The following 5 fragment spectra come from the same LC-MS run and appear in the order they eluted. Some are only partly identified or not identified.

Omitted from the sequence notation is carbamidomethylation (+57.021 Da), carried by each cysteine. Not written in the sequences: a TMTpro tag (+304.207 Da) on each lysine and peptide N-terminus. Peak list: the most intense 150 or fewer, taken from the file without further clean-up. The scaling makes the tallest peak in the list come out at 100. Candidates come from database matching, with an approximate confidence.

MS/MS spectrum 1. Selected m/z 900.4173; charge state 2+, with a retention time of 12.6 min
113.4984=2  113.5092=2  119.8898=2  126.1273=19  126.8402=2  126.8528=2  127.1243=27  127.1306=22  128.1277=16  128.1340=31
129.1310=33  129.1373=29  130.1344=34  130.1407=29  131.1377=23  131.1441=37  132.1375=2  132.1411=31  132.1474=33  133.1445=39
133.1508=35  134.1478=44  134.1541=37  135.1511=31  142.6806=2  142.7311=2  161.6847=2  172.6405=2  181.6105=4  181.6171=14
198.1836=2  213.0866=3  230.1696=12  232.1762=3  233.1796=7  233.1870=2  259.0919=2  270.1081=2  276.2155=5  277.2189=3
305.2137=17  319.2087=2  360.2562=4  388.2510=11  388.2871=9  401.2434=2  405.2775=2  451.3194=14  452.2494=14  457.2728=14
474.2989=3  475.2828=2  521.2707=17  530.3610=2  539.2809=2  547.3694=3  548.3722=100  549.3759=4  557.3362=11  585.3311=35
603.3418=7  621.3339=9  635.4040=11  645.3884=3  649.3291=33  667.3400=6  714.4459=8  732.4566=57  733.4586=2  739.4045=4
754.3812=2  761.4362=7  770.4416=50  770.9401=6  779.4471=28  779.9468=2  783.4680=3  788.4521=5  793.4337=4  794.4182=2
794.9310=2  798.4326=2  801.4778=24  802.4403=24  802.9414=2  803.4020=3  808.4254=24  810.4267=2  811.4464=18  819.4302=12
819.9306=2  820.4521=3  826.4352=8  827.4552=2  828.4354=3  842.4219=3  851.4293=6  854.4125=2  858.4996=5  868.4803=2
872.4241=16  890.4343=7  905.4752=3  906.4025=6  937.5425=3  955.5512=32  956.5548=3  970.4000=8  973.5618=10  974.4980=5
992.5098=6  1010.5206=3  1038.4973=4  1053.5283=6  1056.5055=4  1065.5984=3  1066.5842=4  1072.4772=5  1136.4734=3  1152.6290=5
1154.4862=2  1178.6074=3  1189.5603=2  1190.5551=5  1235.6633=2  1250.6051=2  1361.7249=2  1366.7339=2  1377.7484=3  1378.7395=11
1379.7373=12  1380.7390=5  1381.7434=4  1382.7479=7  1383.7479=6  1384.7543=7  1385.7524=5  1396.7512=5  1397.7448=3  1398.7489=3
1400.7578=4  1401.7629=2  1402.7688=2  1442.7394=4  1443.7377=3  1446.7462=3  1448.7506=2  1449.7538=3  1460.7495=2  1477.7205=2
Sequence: M[Oxidation]S[Phospho]QPGS[Phospho]PSPK (confident)
Precursor error: -1.3 ppm
Precursor neutral mass: 1798.820 Da
Peak assignments: y1 = 451.3194 | y2 = 548.3722 | y3 = 635.4040 | y4 = 732.4566 | y7 = 1053.5283 | b1 = 452.2494 | y2-H2O = 530.3610 | y4-H2O = 714.4459 | y5-H3PO4 = 801.4778 | y5-H3PO4^2 = 401.2434 | y6-H3PO4 = 858.4996 | y7-H3PO4 = 955.5512 | y9-H3PO4 = 1250.6051 | b2-H3PO4 = 521.2707 | b3-H3PO4 = 649.3291 | b5-H3PO4 = 803.4020 | b6-H3PO4 = 970.4000 | b8-H3PO4 = 1154.4862 | precursor-H3PO4^2 = 851.4293 | whole tag = 305.2137 | reporter ion = 126.1273 | reporter ion = 127.1243 | reporter ion = 127.1306 | reporter ion = 128.1277 | reporter ion = 128.1340 | reporter ion = 129.1310 | reporter ion = 129.1373 | reporter ion = 130.1344 | reporter ion = 130.1407 | reporter ion = 131.1377 | reporter ion = 131.1441 | reporter ion = 132.1375 | reporter ion = 132.1411 | reporter ion = 132.1474 | reporter ion = 133.1445 | reporter ion = 133.1508 | reporter ion = 134.1478 | reporter ion = 134.1541 | reporter ion = 135.1511 | y2 M+1 = 549.3759 | y4 M+1 = 733.4586 | y7-H3PO4 M+1 = 956.5548

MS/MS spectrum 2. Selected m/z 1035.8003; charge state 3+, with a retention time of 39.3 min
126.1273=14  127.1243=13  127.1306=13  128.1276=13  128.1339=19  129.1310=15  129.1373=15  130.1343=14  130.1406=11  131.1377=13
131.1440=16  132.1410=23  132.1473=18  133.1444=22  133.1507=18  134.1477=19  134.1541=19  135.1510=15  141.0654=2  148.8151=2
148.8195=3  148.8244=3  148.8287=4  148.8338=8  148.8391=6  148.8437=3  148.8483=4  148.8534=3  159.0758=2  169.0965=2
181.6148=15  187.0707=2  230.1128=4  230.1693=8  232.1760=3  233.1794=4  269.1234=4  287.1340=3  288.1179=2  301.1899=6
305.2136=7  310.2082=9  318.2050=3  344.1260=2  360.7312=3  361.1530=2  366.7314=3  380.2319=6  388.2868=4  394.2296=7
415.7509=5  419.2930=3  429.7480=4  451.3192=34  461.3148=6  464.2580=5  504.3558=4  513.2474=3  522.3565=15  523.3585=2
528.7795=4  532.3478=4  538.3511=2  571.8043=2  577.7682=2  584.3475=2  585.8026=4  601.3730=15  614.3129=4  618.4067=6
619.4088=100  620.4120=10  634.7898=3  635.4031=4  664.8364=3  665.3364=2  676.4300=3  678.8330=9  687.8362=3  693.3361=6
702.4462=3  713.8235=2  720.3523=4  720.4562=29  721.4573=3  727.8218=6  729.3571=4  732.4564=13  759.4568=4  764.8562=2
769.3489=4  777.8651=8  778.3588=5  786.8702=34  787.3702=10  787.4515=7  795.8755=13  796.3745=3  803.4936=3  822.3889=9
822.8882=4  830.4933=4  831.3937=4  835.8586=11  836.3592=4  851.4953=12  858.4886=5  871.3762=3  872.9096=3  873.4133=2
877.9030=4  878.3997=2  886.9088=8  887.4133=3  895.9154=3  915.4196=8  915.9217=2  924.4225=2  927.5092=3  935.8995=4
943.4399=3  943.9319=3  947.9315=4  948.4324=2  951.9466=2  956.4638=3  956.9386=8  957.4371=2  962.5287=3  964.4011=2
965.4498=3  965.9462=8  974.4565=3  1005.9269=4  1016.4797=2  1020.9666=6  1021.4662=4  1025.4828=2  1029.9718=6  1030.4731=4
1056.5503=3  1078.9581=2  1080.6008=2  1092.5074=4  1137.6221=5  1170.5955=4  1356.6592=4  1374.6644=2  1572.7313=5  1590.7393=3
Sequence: RAS[Phospho]WAS[Phospho]ENGETDAEGTQMTPAK (confident)
Precursor error: -0.6 ppm
Precursor neutral mass: 3104.379 Da
Peak assignments: y1 = 451.3192 | y2 = 522.3565 | y3 = 619.4088 | y3^2 = 310.2082 | y4 = 720.4562 | y4^2 = 360.7312 | y5 = 851.4953 | y7 = 1080.6008 | y8 = 1137.6221 | b1 = 461.3148 | b2 = 532.3478 | b5 = 956.4638 | y4-H2O = 702.4462 | y6-NH3 = 962.5287 | b3-H3PO4 = 601.3730 | b3-H3PO4^2 = 301.1899 | b4-H3PO4 = 787.4515 | b4-H3PO4^2 = 394.2296 | b5-H3PO4 = 858.4886 | b5-H3PO4^2 = 429.7480 | b6-H3PO4 = 1025.4828 | b6-H3PO4^2 = 513.2474 | b7-H3PO4^2 = 577.7682 | b8-H3PO4^2 = 634.7898 | b10-H3PO4^2 = 727.8218 | b12-H3PO4^2 = 835.8586 | b13-H3PO4^2 = 871.3762 | b14-H3PO4^2 = 935.8995 | b15-H3PO4^2 = 964.4011 | b17-H3PO4^2 = 1078.9581 | a2 = 504.3558 | internal-GT-H2O = 141.0654 | internal-GT = 159.0758 | internal-PA = 169.0965 | internal-GE = 187.0707 | internal-TQ = 230.1128 | internal-GTQ-H2O = 269.1234 | internal-GTQ = 287.1340 | internal-GET = 288.1179 | internal-TQM = 361.1530 | whole tag = 305.2136 | reporter ion = 126.1273 | reporter ion = 127.1243 | reporter ion = 127.1306 | reporter ion = 128.1276 | reporter ion = 128.1339 | reporter ion = 129.1310 | reporter ion = 129.1373 | reporter ion = 130.1343 | reporter ion = 130.1406 | reporter ion = 131.1377 | reporter ion = 131.1440 | reporter ion = 132.1410 | reporter ion = 132.1473 | reporter ion = 133.1444 | reporter ion = 133.1507 | reporter ion = 134.1477 | reporter ion = 134.1541 | reporter ion = 135.1510 | y2 M+1 = 523.3585 | y3 M+1 = 620.4120 | y4 M+1 = 721.4573 | b12-H3PO4^2 M+1 = 836.3592

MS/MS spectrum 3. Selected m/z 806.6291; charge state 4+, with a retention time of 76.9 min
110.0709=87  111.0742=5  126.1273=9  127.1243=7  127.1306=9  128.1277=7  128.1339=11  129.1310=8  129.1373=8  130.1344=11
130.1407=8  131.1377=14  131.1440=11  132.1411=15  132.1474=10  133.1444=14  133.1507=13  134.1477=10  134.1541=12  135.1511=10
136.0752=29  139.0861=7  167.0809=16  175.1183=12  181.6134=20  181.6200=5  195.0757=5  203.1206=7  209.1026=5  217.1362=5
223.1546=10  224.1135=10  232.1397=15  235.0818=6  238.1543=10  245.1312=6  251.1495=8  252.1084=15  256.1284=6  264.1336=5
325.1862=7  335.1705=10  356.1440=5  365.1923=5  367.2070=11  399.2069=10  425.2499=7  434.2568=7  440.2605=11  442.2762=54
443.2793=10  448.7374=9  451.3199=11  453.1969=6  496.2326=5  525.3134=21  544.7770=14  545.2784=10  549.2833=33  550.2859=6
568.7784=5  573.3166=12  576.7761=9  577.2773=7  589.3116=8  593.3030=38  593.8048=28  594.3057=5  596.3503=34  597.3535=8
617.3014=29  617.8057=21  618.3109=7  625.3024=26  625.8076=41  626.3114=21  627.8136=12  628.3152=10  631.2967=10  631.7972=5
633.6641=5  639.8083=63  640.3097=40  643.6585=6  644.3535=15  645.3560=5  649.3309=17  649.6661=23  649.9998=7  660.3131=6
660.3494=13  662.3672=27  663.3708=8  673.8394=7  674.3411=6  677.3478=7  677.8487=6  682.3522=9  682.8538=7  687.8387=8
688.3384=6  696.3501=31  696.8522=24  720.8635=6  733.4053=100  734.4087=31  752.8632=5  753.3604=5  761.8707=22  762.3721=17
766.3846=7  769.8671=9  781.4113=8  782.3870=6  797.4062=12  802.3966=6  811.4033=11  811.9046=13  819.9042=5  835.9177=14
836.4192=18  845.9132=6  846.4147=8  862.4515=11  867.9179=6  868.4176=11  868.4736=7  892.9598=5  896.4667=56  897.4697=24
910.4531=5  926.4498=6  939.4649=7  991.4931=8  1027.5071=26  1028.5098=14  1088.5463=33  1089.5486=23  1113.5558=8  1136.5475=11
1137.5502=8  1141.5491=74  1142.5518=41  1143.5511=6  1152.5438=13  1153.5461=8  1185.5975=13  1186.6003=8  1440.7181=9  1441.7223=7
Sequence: EDLAYMNHIMVSVS[Phospho]PPEEHAM[Oxidation]PIGR (tentative); else EDLAYMNHIMVS[Phospho]VSPPEEHAM[Oxidation]PIGR (tentative)
Precursor neutral mass: 3222.487 Da
Peak assignments (top candidate): y1 = 175.1183 | y2 = 232.1397 | y4 = 442.2762 | y5 = 589.3116 | y6 = 660.3494 | y7 = 797.4062 | y7^2 = 399.2069 | y8 = 926.4498 | y10 = 1152.5438 | y10^2 = 576.7761 | y11^2 = 625.3024 | b1 = 434.2568 | b2 = 549.2833 | b3 = 662.3672 | b4 = 733.4053 | b5 = 896.4667 | b6 = 1027.5071 | b7 = 1141.5491 | b8^2 = 639.8083 | b9^2 = 696.3501 | b10^2 = 761.8707 | b11^2 = 811.4033 | y4-NH3 = 425.2499 | y5-CH4SO = 525.3134 | y6-CH4SO = 596.3503 | y7-CH4SO^2 = 367.2070 | y8-CH4SO = 862.4515 | y9-CH4SO = 991.4931 | y10-CH4SO = 1088.5463 | y10-CH4SO^2 = 544.7770 | y11-CH4SO = 1185.5975 | y11-CH4SO^2 = 593.3030 | y16-H3PO4^2 = 867.9179 | b3-H2O = 644.3535 | b8-NH3^2 = 631.2967 | b9-NH3^2 = 687.8387 | b10-H2O^2 = 752.8632 | b11-H2O^2 = 802.3966 | b12-H2O^2 = 845.9132 | b12-NH3^2 = 846.4147 | a5 = 868.4736 | a7 = 1113.5558 | internal-HA = 209.1026 | internal-IM-CO = 217.1362 | internal-HI-CO = 223.1546 | internal-NH-CO = 224.1135 | internal-IM = 245.1312 | internal-HI = 251.1495 | internal-NH = 252.1084 | internal-PEE = 356.1440 | internal-NHI = 365.1923 | internal-PPEE = 453.1969 | internal-MNHI = 496.2326 | Imm-H = 110.0709 | Imm-Y = 136.0752 | reporter ion = 126.1273 | reporter ion = 127.1243 | reporter ion = 127.1306 | reporter ion = 128.1277 | reporter ion = 128.1339 | reporter ion = 129.1310 | reporter ion = 129.1373 | reporter ion = 130.1344 | reporter ion = 130.1407 | reporter ion = 131.1377 | reporter ion = 131.1440 | reporter ion = 132.1411 | reporter ion = 132.1474 | reporter ion = 133.1444 | reporter ion = 133.1507 | reporter ion = 134.1477 | reporter ion = 134.1541 | reporter ion = 135.1511 | Imm-H M+1 = 111.0742 | y4 M+1 = 443.2793 | y10-CH4SO^2 M+1 = 545.2784 | b2 M+1 = 550.2859 | y10^2 M+1 = 577.2773 | y11-CH4SO^2 M+1 = 593.8048 | y11-CH4SO^2 M+2 = 594.3057 | y6-CH4SO M+1 = 597.3535 | b8-NH3^2 M+1 = 631.7972 | b8^2 M+1 = 640.3097 | b3-H2O M+1 = 645.3560 | b3 M+1 = 663.3708 | b9-NH3^2 M+1 = 688.3384 | b9^2 M+1 = 696.8522 | b4 M+1 = 734.4087 | b10-H2O^2 M+1 = 753.3604 | b10^2 M+1 = 762.3721 | b11^2 M+1 = 811.9046 | y16-H3PO4^2 M+1 = 868.4176 | b5 M+1 = 897.4697 | b6 M+1 = 1028.5098 | y10-CH4SO M+1 = 1089.5486 | b7 M+1 = 1142.5518 | b7 M+2 = 1143.5511 | y10 M+1 = 1153.5461 | y11-CH4SO M+1 = 1186.6003

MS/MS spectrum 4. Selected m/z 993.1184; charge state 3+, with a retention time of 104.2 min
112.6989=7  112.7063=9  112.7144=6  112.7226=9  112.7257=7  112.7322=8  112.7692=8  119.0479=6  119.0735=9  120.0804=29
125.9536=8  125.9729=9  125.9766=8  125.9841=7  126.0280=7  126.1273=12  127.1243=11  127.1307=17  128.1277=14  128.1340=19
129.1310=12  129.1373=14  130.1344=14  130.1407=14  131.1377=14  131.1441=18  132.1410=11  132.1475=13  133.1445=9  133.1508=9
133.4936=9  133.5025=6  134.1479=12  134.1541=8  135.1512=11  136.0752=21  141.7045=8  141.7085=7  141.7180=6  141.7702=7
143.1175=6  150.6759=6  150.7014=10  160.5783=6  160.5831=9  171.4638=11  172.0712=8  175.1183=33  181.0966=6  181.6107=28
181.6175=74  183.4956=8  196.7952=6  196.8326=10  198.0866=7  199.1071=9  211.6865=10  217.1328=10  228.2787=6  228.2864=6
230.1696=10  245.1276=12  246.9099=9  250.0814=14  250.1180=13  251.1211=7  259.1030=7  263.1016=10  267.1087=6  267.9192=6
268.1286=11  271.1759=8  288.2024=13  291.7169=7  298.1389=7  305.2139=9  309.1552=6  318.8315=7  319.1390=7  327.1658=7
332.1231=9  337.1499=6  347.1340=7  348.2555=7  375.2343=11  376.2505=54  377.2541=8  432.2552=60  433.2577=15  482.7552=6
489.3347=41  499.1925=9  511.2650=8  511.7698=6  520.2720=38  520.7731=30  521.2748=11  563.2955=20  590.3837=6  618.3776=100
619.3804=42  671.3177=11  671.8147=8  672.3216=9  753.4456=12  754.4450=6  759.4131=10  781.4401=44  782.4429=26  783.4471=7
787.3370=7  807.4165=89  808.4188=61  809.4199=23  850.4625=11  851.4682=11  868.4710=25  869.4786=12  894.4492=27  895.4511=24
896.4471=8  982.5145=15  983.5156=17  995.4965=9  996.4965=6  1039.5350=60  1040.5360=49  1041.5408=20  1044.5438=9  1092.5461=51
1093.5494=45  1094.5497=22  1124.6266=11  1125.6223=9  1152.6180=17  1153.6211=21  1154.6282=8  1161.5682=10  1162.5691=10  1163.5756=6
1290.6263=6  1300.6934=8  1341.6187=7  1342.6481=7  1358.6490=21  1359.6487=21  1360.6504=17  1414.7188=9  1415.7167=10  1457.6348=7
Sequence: ALEYSNGIFDCQS[Phospho]P[Oxidation]TSPFMGSLR (confident)
Precursor error: -0.9 ppm
Precursor neutral mass: 2976.333 Da
Peak assignments: y1 = 175.1183 | y2 = 288.2024 | y3 = 375.2343 | y4 = 432.2552 | y5 = 563.2955 | y7 = 807.4165 | y8 = 894.4492 | y9 = 995.4965 | b1 = 376.2505 | b2 = 489.3347 | b3 = 618.3776 | b4 = 781.4401 | b5 = 868.4710 | b6 = 982.5145 | b7 = 1039.5350 | b8 = 1152.6180 | b10 = 1414.7188 | y2-NH3 = 271.1759 | b5-H2O = 850.4625 | a1 = 348.2555 | a3 = 590.3837 | a4 = 753.4456 | a8 = 1124.6266 | internal-NG = 172.0712 | internal-PF-CO = 217.1328 | internal-PF = 245.1276 | internal-SNG = 259.1030 | internal-FD = 263.1016 | Imm-F = 120.0804 | Imm-Y = 136.0752 | whole tag = 305.2139 | reporter ion = 126.1273 | reporter ion = 127.1243 | reporter ion = 127.1307 | reporter ion = 128.1277 | reporter ion = 128.1340 | reporter ion = 129.1310 | reporter ion = 129.1373 | reporter ion = 130.1344 | reporter ion = 130.1407 | reporter ion = 131.1377 | reporter ion = 131.1441 | reporter ion = 132.1410 | reporter ion = 132.1475 | reporter ion = 133.1445 | reporter ion = 133.1508 | reporter ion = 134.1479 | reporter ion = 134.1541 | reporter ion = 135.1512 | b1 M+1 = 377.2541 | y4 M+1 = 433.2577 | b3 M+1 = 619.3804 | a4 M+1 = 754.4450 | b4 M+1 = 782.4429 | b4 M+2 = 783.4471 | y7 M+1 = 808.4188 | y7 M+2 = 809.4199 | b5-H2O M+1 = 851.4682 | b5 M+1 = 869.4786 | y8 M+1 = 895.4511 | y8 M+2 = 896.4471 | b6 M+1 = 983.5156 | y9 M+1 = 996.4965 | b7 M+1 = 1040.5360 | b7 M+2 = 1041.5408 | a8 M+1 = 1125.6223 | b8 M+1 = 1153.6211 | b8 M+2 = 1154.6282 | b10 M+1 = 1415.7167

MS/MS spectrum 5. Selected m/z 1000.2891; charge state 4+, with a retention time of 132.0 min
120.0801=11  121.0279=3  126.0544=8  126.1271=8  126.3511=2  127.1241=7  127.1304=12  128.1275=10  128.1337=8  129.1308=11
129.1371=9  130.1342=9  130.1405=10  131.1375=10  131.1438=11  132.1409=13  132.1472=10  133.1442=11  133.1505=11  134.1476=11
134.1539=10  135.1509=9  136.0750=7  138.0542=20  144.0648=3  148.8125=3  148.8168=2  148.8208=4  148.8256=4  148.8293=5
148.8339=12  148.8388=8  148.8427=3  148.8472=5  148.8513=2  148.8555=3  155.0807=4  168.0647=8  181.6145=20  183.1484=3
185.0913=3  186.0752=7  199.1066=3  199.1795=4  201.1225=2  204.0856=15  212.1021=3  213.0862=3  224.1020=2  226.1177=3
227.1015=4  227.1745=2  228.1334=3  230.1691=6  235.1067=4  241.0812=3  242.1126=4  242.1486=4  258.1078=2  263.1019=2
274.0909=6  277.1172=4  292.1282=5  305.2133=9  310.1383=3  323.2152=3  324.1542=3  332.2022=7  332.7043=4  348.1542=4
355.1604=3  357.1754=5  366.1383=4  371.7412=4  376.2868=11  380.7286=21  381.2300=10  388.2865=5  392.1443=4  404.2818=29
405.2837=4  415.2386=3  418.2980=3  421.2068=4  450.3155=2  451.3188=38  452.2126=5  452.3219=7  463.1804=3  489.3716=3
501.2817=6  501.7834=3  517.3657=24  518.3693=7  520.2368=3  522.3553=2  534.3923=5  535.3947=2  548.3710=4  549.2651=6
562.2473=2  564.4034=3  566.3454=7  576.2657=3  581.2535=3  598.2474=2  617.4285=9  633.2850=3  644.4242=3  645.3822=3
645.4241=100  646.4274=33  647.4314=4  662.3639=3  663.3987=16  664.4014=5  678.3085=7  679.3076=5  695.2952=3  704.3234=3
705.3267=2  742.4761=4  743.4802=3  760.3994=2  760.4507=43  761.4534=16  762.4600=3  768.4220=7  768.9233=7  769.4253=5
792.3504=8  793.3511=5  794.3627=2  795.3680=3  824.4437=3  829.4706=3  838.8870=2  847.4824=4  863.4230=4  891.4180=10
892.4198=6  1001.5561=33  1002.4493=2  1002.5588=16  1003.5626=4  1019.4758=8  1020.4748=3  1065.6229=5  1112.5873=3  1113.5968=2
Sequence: VLQPPPEQENVQYAGLDFEAILLQPGSPPDK (fairly confident)
Precursor error: -1.5 ppm
Precursor neutral mass: 3997.127 Da
Peak assignments: y1 = 451.3188 | y2 = 566.3454 | y3 = 663.3987 | y3^2 = 332.2022 | y4 = 760.4507 | y4^2 = 380.7286 | y5 = 847.4824 | y7^2 = 501.2817 | b1 = 404.2818 | b2 = 517.3657 | b3 = 645.4241 | b4 = 742.4761 | b7 = 1065.6229 | y3-H2O = 645.3822 | y5-H2O = 829.4706 | y5-H2O^2 = 415.2386 | y8-NH3 = 1112.5873 | a1 = 376.2868 | a2 = 489.3716 | a3 = 617.4285 | internal-PG = 155.0807 | internal-SP = 185.0913 | internal-PE-CO = 199.1066 | internal-IL-CO = 199.1795 | internal-PD = 213.0862 | internal-PGS-H2O = 224.1020 | internal-QP = 226.1177 | internal-PE = 227.1015 | internal-IL = 227.1745 | internal-VQ = 228.1334 | internal-YA = 235.1067 | internal-PGS = 242.1126 | internal-LQ = 242.1486 | internal-EQ = 258.1078 | internal-DF = 263.1019 | internal-FE = 277.1172 | internal-QY = 292.1282 | internal-PPD = 310.1383 | internal-PPE = 324.1542 | internal-FEA = 348.1542 | internal-PEQ = 355.1604 | internal-AGLD = 357.1754 | internal-DFE = 392.1443 | internal-PPPE = 421.2068 | internal-PPEQ = 452.2126 | internal-DFEA = 463.1804 | internal-PPPEQ = 549.2651 | internal-PPEQE = 581.2535 | internal-PEQEN = 598.2474 | internal-PPPEQE = 678.3085 | internal-PPEQEN = 695.2952 | Imm-F = 120.0801 | Imm-Y = 136.0750 | whole tag = 305.2133 | reporter ion = 126.1271 | reporter ion = 127.1241 | reporter ion = 127.1304 | reporter ion = 128.1275 | reporter ion = 128.1337 | reporter ion = 129.1308 | reporter ion = 129.1371 | reporter ion = 130.1342 | reporter ion = 130.1405 | reporter ion = 131.1375 | reporter ion = 131.1438 | reporter ion = 132.1409 | reporter ion = 132.1472 | reporter ion = 133.1442 | reporter ion = 133.1505 | reporter ion = 134.1476 | reporter ion = 134.1539 | reporter ion = 135.1509 | y3^2 M+1 = 332.7043 | y4^2 M+1 = 381.2300 | b1 M+1 = 405.2837 | y1 M+1 = 452.3219 | y7^2 M+1 = 501.7834 | b2 M+1 = 518.3693 | b3 M+1 = 646.4274 | b3 M+2 = 647.4314 | y3 M+1 = 664.4014 | internal-PPPEQE M+1 = 679.3076 | b4 M+1 = 743.4802 | y4 M+1 = 761.4534 | y4 M+2 = 762.4600 | y8-NH3 M+1 = 1113.5968

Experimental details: Organism of origin: Homo sapiens. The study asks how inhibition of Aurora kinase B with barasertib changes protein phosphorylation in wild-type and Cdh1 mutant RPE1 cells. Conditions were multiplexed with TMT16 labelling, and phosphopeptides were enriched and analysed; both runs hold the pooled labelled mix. Experimental condition: strain: RPE1; material: cells; tmt mix: wild type and Cdh1 mutant, barasertib and untreated. Proteins were digested with trypsin. Setup: Orbitrap Eclipse, HCD.